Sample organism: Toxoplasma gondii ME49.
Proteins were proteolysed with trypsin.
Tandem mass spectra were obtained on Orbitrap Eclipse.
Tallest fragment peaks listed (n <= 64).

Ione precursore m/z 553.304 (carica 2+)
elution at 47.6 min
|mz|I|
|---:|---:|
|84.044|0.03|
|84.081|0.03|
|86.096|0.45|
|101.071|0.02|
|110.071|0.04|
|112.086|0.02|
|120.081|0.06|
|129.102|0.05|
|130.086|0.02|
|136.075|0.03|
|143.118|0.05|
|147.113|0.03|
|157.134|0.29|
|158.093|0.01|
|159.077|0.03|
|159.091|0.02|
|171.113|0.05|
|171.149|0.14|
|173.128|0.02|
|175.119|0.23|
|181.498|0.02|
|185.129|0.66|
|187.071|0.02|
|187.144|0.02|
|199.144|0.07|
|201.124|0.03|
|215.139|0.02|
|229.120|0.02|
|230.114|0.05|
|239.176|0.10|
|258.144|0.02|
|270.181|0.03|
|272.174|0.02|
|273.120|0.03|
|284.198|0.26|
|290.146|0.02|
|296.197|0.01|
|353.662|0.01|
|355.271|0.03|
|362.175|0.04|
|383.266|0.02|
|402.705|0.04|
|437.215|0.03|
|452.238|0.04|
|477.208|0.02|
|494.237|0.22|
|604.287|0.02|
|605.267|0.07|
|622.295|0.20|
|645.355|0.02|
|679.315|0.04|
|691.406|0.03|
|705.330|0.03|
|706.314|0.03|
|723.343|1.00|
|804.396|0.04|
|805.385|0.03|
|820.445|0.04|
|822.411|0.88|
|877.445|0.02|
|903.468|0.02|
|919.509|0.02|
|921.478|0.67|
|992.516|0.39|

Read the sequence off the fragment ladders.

The neutral mass is 1104.593 Da for the 2+ precursor at m/z 553.304.

From a start of water plus a proton (19.018), the y ions read from the C-terminal end:
y1 175.119: +156.101 = R
y2 290.146: +115.027 = D
y3 437.215: +147.069 = F
y4 494.237: +57.022 = G
y5 622.295: +128.058 = Q
y6 723.343: +101.048 = T
y7 822.411: +99.068 = V
y8 921.478: +99.067 = V
y9 992.516: +71.038 = A
Interval from the last y ion to the full peptide (MH+): 113.08 = L/I

Reading the b ions from the N-terminus, with a proton (1.007) as the start:
b2 185.129: +184.122 = a gap (could be A + L/I, in either order)
b3 284.198: +99.069 = V
b4 383.266: +99.068 = V

We match the spectrum to IAVVTQGFDR, calculated mass 1104.593 Da. The ladders do not distinguish L from I.

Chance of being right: 0.99
Fragment ions: y6 = 723.343 | y7 = 822.411 | y8 = 921.478 | b2 = 185.129 | immonium L/I = 86.096 | y9 = 992.516 | a2 = 157.134 | b3 = 284.198 | y1 = 175.119 | y4 = 494.237 | y5 = 622.295 | internal VV-28 = 171.149 | internal VV = 199.144 | y5-17 = 605.267 | immonium F = 120.081 | internal AV-28 = 143.118 | internal AV = 171.113 | internal TQ = 230.114 | y8-18^2 = 452.238 | y6^2 = 362.175 | y7-18^2 = 402.705 | y7-18 = 804.396 | y6-18 = 705.330 | internal VT = 201.124 | y7-17 = 805.385 | a4 = 355.271 | y3 = 437.215 | internal AVV = 270.181 | y6-17 = 706.314 | immonium Q-17 = 84.044 | y2-17 = 273.120 | internal VT-28 = 173.128 | y8-18 = 903.468 | y5-18 = 604.287 | b4 = 383.266 | immonium Q = 101.071 | y4-17 = 477.208 | immonium R-17 = 112.086 | y2 = 290.146 | y1-17 = 158.093 | y6-17^2 = 353.662